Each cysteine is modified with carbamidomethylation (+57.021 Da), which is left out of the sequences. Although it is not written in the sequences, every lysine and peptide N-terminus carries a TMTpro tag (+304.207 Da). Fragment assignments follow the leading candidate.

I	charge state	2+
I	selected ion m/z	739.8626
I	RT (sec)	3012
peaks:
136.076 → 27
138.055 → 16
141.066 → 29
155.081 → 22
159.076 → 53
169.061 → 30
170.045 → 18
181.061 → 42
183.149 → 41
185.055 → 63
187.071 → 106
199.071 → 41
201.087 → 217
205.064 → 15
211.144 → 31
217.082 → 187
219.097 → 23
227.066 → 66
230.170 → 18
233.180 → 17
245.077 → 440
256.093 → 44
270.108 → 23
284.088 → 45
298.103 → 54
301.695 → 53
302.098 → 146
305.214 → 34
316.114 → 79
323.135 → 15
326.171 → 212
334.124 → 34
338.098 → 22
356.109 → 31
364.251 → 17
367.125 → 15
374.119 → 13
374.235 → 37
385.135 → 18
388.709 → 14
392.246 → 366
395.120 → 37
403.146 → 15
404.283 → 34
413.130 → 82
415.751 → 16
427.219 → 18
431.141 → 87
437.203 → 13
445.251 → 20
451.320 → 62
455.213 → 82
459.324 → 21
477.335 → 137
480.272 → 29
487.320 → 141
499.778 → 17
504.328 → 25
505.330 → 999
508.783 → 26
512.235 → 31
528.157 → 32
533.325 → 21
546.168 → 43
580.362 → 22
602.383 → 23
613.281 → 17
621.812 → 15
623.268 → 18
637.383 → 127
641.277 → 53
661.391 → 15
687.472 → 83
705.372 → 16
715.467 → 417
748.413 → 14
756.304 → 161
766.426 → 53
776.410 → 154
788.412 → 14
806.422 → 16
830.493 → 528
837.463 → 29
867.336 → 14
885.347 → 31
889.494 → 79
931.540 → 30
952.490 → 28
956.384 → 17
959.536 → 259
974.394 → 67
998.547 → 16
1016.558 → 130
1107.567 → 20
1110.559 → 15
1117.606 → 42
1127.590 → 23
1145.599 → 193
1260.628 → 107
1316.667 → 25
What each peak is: [(219.097, "y2 +EA"), (334.124, "y3 +D"), (974.394, "y9"), (392.246, "b1 +S"), (505.330, "b2 +I"), (602.383, "b3 +P"), (715.467, "b4 +L"), (830.493, "b5 +D"), (959.536, "b6 +E"), (1016.558, "b7 +G"), (1145.599, "b8 +E"), (1260.628, "b9 +D"), (201.087, "y2-H2O"), (316.114, "y3-H2O"), (956.384, "y9-H2O"), (487.320, "b2-H2O"), (998.547, "b7-H2O"), (1127.590, "b8-H2O"), (364.251, "a1"), (477.335, "a2"), (687.472, "a4"), (931.540, "a6"), (1117.606, "a8"), (159.076, "int EG-CO"), (169.061, "int EG-H2O"), (183.149, "int IP-CO"), (187.071, "int EG"), (211.144, "int IP"), (217.082, "int DE-CO"), (227.066, "int DE-H2O"), (245.077, "int DE"), (284.088, "int DEG-H2O"), (302.098, "int DEG"), (326.171, "int PLD"), (356.109, "int EDE-H2O"), (374.119, "int EDE"), (431.141, "int DEGE"), (455.213, "int PLDE"), (512.235, "int PLDEG"), (641.277, "int PLDEGE"), (305.214, "whole tag")]
Candidate peptides:
#1 SIPLDEGEDEA (very high)
Mods: only the fixed ones | Chemical formula: C56[13C]7H100N12[15N]2O26 | Error: -0.2 ppm | Explained intensity: 74% | From protein: Cytoplasmic dynein 1 heavy chain 1 (Dync1h1, Q9JHU4) | Organism: Mus musculus | Measured neutral mass: 1477.711 Da

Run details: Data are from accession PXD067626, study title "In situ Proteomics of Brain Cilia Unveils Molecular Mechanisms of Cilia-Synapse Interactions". The sample comes from Mus musculus. Sample details: extract: streptavidin-enriched biotinylated proteins; fraction: fraction 1. Digestion was done with trypsin. Precursors were fragmented using HCD.